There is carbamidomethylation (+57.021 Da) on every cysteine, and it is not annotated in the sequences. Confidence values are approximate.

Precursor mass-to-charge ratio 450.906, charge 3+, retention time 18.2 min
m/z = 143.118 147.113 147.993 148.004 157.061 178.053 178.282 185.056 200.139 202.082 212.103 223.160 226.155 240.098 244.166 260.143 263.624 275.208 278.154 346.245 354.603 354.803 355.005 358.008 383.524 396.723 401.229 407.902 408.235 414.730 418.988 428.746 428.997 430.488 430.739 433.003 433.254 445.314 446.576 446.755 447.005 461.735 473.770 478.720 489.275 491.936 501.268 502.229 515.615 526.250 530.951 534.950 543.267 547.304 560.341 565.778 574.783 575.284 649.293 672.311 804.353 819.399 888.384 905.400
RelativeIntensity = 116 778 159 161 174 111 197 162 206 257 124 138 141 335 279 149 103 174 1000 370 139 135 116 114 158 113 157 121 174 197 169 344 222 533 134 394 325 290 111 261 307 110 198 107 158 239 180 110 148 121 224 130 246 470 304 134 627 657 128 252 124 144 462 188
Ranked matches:
#1 EQFRETDVAKK	99%
PTMs: none
Monoisotopic mass: 1349.6939 Da
Cleavages seen: 7 of 10
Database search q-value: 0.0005
Neutral mass: 1349.696 Da
Order taken from the database: E1-Q2, R4-T6
Matched peaks:
mz,ion
147.113,y_1
275.208,y_2
346.245,y_3
445.314,y_4
223.160,y_4++
560.341,y_5
473.770,y_8++
547.304,y_9++
240.098,b_2-H2O
543.267,b_4-H2O
672.311,b_5-H2O
888.384,b_7-H2O
502.229,int. RETD

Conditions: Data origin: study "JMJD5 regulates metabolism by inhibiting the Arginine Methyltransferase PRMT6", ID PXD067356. The study's record names Homo sapiens and Mus musculus. Cleaved with trypsin. Fragmentation: HCD; instrument: Orbitrap Fusion Lumos.